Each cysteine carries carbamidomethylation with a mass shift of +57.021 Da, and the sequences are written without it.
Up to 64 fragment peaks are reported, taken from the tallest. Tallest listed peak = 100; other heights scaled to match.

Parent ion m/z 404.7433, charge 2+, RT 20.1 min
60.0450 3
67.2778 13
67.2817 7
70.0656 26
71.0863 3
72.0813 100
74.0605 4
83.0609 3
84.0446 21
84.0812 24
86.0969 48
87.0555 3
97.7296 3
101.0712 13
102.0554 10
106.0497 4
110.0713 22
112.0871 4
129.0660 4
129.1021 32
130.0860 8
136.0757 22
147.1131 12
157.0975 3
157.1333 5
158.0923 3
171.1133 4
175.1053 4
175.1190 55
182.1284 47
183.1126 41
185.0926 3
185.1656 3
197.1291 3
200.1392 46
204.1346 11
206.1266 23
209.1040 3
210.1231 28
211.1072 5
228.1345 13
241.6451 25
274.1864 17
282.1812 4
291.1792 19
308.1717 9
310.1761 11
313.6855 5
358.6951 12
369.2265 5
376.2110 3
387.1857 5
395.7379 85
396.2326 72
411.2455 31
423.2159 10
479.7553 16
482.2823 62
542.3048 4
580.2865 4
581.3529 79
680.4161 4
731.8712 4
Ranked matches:
1. QVVAHVR, probability 0.99
Error: +0.7 ppm | Matched intensity: 62% | Protein match: Protein PML (PML, P29590) | Taxon: Homo sapiens | Observed mass: 807.472 Da
Assigned peaks:
ion	m/z
imm V	72.0813
imm Q-NH3	84.0446
a1	101.0712
imm H	110.0713
imm R-NH3	112.0871
y1-NH3	158.0923
internal-VA	171.1133
y1	175.1190
a2	200.1392
internal-AH	209.1040
b2-H2O	210.1231
b2-NH3	211.1072
b2	228.1345
y4++	241.6451
y2	274.1864
y5++	291.1792
internal-VAH	308.1717
b3-NH3	310.1761
prec-H2O++	395.7379
prec-NH3++	396.2326
y3	411.2455
y4	482.2823
y5	581.3529
y6	680.4161

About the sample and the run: The analysed material came from Homo sapiens. The digest was prepared with trypsin. Measured on Q Exactive Plus (HCD).